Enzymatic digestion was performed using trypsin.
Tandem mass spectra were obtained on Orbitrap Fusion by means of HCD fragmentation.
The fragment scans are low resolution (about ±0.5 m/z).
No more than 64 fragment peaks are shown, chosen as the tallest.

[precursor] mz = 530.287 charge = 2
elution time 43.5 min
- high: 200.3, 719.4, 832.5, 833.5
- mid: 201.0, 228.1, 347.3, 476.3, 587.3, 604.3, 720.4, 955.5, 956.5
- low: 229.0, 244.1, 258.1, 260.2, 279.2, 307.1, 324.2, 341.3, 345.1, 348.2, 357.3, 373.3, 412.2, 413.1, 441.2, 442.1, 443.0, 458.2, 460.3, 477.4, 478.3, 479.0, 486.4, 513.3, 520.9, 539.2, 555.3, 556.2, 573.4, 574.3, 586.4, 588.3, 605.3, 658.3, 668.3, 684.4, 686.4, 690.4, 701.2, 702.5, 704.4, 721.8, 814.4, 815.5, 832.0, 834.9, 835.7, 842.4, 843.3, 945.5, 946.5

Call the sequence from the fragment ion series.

Precursor m/z = 530.287, charge = 2+, neutral mass = 1058.559 Da.

y series, C-terminal end first, starting from the mass of water plus a proton (19.018):
y2 260.2: +241.2 = a gap that could be K/Q + L/I
y3 347.3: +87.1 = S
y4 476.3: +129.0 = E
y5 604.3: +128.0 = K/Q
y6 719.4: +115.1 = D
y7 832.5: +113.1 = L/I
y8 945.5: +113.0 = L/I
Gap between the last y ion and the whole peptide (MH+): 114.1 = N

b-ion series, N-terminus onward, starting at 1.007 (a proton):
b2 228.1: +227.1 = a gap that could be A + R, or K/Q + V, or L/I + N
b3 341.3: +113.2 = L/I

The steps fix NLLD(K/Q)ES<gap 241.2>, where a mass stands for residues that they leave open. Leu and Ile weigh the same, so both are written L.

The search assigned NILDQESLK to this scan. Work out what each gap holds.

- LK: calculated 241.179, observed 241.2
Peptide mass: 1058.561 Da (calculated).

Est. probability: 99%
Fragment annotation:
200.3,a2
228.1,b2
260.2,y2
341.3,b3
347.3,y3
458.2,y4-18
476.3,y4
586.4,y5-18
587.3,y5-17
588.3,y5-17 13C
604.3,y5
605.3,y5 13C
719.4,y6
720.4,y6 13C
814.4,y7-18
815.5,y7-17
832.5,y7
833.5,y7 13C
945.5,y8